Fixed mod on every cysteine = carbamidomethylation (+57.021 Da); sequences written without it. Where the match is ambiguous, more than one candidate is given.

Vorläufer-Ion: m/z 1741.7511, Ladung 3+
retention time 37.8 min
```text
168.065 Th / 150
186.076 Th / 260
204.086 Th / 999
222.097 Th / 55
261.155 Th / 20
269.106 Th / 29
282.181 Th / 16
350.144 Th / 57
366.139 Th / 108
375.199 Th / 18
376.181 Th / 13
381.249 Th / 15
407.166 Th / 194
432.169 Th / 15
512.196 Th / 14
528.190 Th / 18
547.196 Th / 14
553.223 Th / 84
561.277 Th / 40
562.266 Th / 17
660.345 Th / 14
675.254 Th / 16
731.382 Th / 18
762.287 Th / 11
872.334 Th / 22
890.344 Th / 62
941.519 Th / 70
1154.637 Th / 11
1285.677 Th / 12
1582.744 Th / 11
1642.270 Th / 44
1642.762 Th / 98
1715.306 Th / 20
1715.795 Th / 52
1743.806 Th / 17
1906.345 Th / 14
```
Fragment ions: 168.065: ox HexNAc-2H2O, 186.076: ox HexNAc-H2O, 204.086: ox HexNAc, 261.155: y3+, 269.106: b2+, 282.181: internal PIA, 366.139: ox HexHexNAc, 375.199: y4+, 381.249: internal VPIA, 432.169: b3+, 512.196: ox HexHexNAcFuc, 528.190: ox Hex2HexNAc, 547.196: b4+, 561.277: y5+, 660.345: y6+, 675.254: b5+, 731.382: y7+, 762.287: b6+, 872.334: b7-H2O+, 890.344: b7+, 941.519: y9+, 1154.637: y11+, 1285.677: y12+, 1642.270: Y1++, 1642.762: Y1++ isotope, 1743.806: Y2++
Match: MHYDQSQPPYYNVTAMNVPIAVWNGGK carrying about 2143 Da of N-glycan of unsettled composition
Confidence: probable
Alternative assignments: none

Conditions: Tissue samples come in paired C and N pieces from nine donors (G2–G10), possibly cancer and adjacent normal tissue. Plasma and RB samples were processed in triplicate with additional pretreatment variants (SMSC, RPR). Cleaved with trypsin. Precursors were fragmented using HCD.